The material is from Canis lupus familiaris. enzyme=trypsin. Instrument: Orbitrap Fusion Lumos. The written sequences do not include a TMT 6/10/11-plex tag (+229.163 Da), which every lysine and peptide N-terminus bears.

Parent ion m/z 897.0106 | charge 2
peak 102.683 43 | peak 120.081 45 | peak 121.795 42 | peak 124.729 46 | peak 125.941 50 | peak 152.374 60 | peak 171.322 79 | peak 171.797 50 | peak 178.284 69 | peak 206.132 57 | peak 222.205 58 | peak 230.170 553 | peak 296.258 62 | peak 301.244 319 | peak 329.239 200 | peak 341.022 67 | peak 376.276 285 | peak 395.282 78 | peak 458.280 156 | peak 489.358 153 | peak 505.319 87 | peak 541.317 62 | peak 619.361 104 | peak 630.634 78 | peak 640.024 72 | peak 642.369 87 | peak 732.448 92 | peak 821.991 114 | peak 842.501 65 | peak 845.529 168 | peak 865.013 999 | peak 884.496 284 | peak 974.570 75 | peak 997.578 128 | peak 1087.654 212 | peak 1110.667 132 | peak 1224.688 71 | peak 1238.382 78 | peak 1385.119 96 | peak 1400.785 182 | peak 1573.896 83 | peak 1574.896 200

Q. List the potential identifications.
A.
1) VEM[Oxidation]TLEILNEK - high, 99%

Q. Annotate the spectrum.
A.
mz,ion
230.17,whole tag
301.24,a(1)+
329.24,b(1)+
376.28,y(1)+
458.28,b(2)+
505.32,y(2)+
541.32,b(3)-CH4SO+
619.36,y(3)+
642.37,b(4)-CH4SO+
732.45,y(4)+
845.53,y(5)+
865.01,p-CH4SO++
884.50,b(6)-CH4SO+
974.57,y(6)+
997.58,b(7)-CH4SO+
1087.65,y(7)+
1110.67,b(8)-CH4SO+
1400.79,y(10)-CH4SO+

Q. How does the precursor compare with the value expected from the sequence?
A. The theoretical value, m/z 897.0102, yields a relative error of +0.5 ppm.

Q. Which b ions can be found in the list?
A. b1 and b2.

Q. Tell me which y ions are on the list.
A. y1, y2, y3, y4, y5, y6 and y7.

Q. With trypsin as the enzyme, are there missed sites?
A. No, none.